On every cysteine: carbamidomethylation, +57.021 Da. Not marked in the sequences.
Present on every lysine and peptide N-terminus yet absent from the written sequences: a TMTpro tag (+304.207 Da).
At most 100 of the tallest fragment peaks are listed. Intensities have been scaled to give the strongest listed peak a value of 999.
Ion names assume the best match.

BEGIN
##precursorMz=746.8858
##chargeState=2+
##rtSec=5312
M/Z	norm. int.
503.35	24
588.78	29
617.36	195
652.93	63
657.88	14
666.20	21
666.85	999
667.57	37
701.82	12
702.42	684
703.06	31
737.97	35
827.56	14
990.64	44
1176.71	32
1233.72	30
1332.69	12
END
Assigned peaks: 503.35 (y6), 617.36 (b8(2+)), 737.97 (p-H2O(2+)), 827.56 (b4), 990.64 (b5), 1176.71 (b7), 1233.72 (b8), 1332.69 (b9)
Proposed peptide: FVEFYGEGVAA
P(correct): 0.90
Not ruled out: none
Modifications: only the fixed ones
Monoisotopic mass: 1491.7570 Da
Mass error: +0.0 ppm
Bond coverage: 5 of 10
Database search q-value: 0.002
From protein: Aconitate hydratase (acnA, A0A5P2AM22)
Residues: 275-285
Taxon: Streptomyces venezuelae
Observed mass: 1491.757 Da
Residues the ladder does not order: F1-F4, G6-E7

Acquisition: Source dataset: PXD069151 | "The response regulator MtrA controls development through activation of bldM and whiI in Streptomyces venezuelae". Source species: Streptomyces venezuelae. The study asks how the response regulator MtrA controls development in Streptomyces venezuelae, whose deletion mutant is bald on R2YE but sporulates on MYM agar. Wild-type and mtrA deletion strains were grown on MYM or R2YE (without glucose) agar and compared by TMT-multiplexed proteomics. Experimental condition: strain: NRRL B-65442; material: mycelium from agar colonies; time: 5 days; mixed channels: wild type and mtrA deletion, each on MYM agar and R2YE agar; genome: NZ_CP018074.1. Proteolysis was carried out with trypsin. How were the spectra acquired? On Orbitrap Eclipse, using CID. Fragments were measured at unit resolution, so match them within 0.5 m/z.